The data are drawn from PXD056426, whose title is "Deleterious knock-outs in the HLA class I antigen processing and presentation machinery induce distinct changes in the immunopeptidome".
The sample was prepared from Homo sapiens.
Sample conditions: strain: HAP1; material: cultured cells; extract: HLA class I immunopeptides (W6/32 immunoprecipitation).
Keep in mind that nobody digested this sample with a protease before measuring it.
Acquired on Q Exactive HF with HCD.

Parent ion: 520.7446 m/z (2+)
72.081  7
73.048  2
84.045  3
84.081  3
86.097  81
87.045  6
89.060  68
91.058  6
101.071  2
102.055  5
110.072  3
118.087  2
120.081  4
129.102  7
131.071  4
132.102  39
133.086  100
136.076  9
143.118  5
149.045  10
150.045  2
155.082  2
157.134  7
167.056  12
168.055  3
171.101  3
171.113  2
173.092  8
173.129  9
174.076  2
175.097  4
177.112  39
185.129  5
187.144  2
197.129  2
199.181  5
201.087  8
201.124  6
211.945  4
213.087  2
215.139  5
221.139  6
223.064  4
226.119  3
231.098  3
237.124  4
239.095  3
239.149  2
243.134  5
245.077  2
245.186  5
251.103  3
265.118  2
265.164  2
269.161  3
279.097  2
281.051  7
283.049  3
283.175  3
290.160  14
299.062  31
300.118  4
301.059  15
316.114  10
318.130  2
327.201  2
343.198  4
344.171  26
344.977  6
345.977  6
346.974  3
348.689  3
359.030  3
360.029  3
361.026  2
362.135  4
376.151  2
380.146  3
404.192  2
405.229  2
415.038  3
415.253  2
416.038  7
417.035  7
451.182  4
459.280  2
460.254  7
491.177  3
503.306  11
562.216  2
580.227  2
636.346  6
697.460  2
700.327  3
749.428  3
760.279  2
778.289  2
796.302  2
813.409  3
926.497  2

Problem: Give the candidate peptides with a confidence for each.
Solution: AEDYTESLL - 98%

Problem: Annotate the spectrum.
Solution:
  84.045 imm E-H2O
  86.097 imm L/I
  102.055 imm E
  132.102 y1
  136.076 imm Y
  173.092 a2
  201.087 b2
  245.186 y2
  300.118 int TES-H2O
  316.114 b3
  318.130 int TES
  362.135 int DYT-H2O
  380.146 int DYT
  562.216 b5-H2O
  580.227 b5
  778.289 b7-H2O
  796.302 b7

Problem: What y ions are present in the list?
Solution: y1 and y2.

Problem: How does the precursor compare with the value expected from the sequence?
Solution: With a calculated m/z of 520.7428, the error comes to +3.5 ppm.

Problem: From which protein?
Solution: Protein regulator of cytokinesis 1 (PRC1, O43663), residues 323 to 331.